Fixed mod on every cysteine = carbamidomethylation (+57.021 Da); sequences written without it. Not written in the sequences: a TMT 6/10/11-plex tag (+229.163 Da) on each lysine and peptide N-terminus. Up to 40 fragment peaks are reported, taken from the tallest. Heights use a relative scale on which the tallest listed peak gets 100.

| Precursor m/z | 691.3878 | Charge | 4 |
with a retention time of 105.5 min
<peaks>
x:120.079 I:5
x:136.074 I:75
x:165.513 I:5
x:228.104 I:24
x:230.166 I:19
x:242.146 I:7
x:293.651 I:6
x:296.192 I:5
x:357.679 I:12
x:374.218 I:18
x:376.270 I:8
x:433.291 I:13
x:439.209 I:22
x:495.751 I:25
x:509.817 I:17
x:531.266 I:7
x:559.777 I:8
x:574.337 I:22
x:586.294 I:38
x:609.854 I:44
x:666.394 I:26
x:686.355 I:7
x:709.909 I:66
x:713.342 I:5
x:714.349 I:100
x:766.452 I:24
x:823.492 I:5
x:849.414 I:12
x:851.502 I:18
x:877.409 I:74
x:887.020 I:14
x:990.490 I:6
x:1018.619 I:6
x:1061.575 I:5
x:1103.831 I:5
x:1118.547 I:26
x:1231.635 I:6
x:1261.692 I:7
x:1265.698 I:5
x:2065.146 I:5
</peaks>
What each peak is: 376.270: y(1) +K | 433.291: y(2) +G | 1018.619: y(5) +NNK | 509.817: y(5) 2+ | 574.337: y(6) 2+ +E | 609.854: y(7) 2+ +A | 666.394: y(8) 2+ +L | 709.909: y(9) 2+ +S | 766.452: y(10) 2+ +L | 851.502: y(12) 2+ +GL | 887.020: y(13) 2+ +A | 374.218: b(2) +GS | 586.294: b(4) +PD | 714.349: b(5) +Q | 877.409: b(6) +Y | 990.490: b(7) +L | 1118.547: b(9) +AG | 1231.635: b(10) +L | 686.355: a(5) | 849.414: a(6) | 242.146: LAG internal | 136.074: Y immonium | 230.166: tag ion
Best hit: GSPDQYLAGLLSLAENNKGK
Probability: 99%
Next best: none close
Error: -13.1 ppm | Bonds covered: 15 of 19 | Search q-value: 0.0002 | Protein: Deoxyribonuclease TATDN1 (Tatdn1, Q6P8M1) | Location: 87-106 | Residues the ladder does not order: G1-S2, P3-D4, N16-K18

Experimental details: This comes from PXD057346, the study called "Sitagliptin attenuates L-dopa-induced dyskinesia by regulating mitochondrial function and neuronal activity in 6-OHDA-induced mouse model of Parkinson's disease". Taxon: Mus musculus. Sample conditions: run type: fraction series; material: striatum; mixed conditions: vehicle + L-dopa and sitagliptin + L-dopa; fraction: fraction 03. The peptides come from proteins digested with trypsin. MS2 spectra: HCD, acquired on Orbitrap Exploris 240.